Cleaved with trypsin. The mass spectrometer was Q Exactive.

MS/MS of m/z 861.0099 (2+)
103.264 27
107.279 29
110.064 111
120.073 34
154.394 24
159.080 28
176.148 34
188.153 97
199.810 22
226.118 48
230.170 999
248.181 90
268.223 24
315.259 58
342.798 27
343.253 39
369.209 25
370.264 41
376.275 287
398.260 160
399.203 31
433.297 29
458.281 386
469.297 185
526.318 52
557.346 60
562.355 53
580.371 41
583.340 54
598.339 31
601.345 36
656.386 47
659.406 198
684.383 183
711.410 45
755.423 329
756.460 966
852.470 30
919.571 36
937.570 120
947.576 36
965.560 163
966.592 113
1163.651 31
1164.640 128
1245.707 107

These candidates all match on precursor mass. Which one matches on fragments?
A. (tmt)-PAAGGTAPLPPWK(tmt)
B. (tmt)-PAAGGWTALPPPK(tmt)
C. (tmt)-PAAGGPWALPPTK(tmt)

(tmt)-PAAGGTAPLPPWK(tmt), choice A. Matched b and y fragment ions: 13 for A, 5 for B and 5 for C.

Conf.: 99%
Labelled peaks: tag ion = 230.17, a2 = 370.26, y1 = 376.28, b2 = 398.26, b3 = 469.30, b4 = 526.32, y2 = 562.36, b5 = 583.34, y3 = 659.41, b6 = 684.38, b7 = 755.42, y4 = 756.46, b8 = 852.47, a9 = 937.57, b9 = 965.56, y6 = 966.59